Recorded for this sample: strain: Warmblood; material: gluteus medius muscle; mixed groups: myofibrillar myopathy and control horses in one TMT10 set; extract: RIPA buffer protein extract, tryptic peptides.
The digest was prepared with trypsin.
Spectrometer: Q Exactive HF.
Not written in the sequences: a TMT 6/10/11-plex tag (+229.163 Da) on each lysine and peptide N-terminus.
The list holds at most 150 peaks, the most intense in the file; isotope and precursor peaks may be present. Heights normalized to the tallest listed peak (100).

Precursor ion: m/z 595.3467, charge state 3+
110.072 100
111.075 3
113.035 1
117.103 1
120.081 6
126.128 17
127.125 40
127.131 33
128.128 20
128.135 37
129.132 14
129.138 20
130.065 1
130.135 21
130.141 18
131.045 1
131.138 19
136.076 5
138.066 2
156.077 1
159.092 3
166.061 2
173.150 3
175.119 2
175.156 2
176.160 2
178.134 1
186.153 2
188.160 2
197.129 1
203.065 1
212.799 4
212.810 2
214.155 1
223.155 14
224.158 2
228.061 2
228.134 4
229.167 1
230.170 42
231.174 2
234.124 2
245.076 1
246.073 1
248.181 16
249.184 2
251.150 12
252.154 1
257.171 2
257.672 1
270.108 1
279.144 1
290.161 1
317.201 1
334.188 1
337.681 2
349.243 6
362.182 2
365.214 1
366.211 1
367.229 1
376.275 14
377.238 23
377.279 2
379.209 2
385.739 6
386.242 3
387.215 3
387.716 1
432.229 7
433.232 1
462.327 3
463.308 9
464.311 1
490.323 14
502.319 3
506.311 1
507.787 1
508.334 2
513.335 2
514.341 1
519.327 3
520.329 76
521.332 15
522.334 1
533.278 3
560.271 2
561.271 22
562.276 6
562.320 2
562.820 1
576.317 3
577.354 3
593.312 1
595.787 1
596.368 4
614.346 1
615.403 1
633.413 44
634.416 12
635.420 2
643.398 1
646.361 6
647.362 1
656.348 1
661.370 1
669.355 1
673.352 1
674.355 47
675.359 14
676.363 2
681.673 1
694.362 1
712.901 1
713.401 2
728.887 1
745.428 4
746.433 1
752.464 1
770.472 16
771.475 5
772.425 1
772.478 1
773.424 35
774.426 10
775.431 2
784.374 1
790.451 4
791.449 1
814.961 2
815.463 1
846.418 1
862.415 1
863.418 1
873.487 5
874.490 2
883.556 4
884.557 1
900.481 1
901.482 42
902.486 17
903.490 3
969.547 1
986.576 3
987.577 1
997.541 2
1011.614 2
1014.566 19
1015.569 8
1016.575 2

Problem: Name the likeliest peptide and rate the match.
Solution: SDELVQLHIGSK
ID confidence: almost certain, 99%

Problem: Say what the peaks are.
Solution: 376.275 is y1, 463.308 is y2, 520.329 is y3, 633.413 is y4, 770.472 is y5, 385.739 is y5++, 883.556 is y6, 1011.614 is y7, 506.311 is y7++, 317.201 is b1, 432.229 is b2, 561.271 is b3, 674.355 is b4, 773.424 is b5, 901.482 is b6, 1014.566 is b7, 576.317 is b8++, 661.370 is b10++, 223.155 is y2-H2O++, 502.319 is y3-H2O, 615.403 is y4-H2O, 752.464 is y5-H2O, 656.348 is b4-H2O, 997.541 is b7-NH3, 533.278 is a3, 646.361 is a4, 745.428 is a5, 873.487 is a6, 986.576 is a7, 228.134 is int. VQ, 245.076 is int. DE, 251.150 is int. LH, 379.209 is int. QLH, 110.072 is imm H, 230.170 is whole tag, 126.128 is reporter ion, 127.125 is reporter ion, 127.131 is reporter ion, 128.128 is reporter ion, 128.135 is reporter ion, 129.132 is reporter ion, 129.138 is reporter ion, 130.135 is reporter ion, 130.141 is reporter ion, 131.138 is reporter ion, 111.075 is imm H isotope, 231.174 is whole tag isotope, 252.154 is int. LH isotope, 377.279 is y1 isotope, 386.242 is y5++ isotope, 433.232 is b2 isotope, 464.311 is y2 isotope, 521.332 is y3 isotope, 522.334 is y3 2nd isotope, 562.276 is b3 isotope, 634.416 is y4 isotope, 635.420 is y4 2nd isotope, 647.362 is a4 isotope, 675.359 is b4 isotope, 676.363 is b4 2nd isotope, 746.433 is a5 isotope, 771.475 is y5 isotope, 772.478 is y5 2nd isotope, 774.426 is b5 isotope, 775.431 is b5 2nd isotope, 874.490 is a6 isotope, 884.557 is y6 isotope, 902.486 is b6 isotope, 903.490 is b6 2nd isotope, 987.577 is a7 isotope, 1015.569 is b7 isotope, 1016.575 is b7 2nd isotope

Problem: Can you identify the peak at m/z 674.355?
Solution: The peak at m/z 674.355 is b4: the first 4 residues (SDEL), charge 1+.

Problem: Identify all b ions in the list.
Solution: b1, b2, b3, b4, b5, b6, b7, b8 and b10.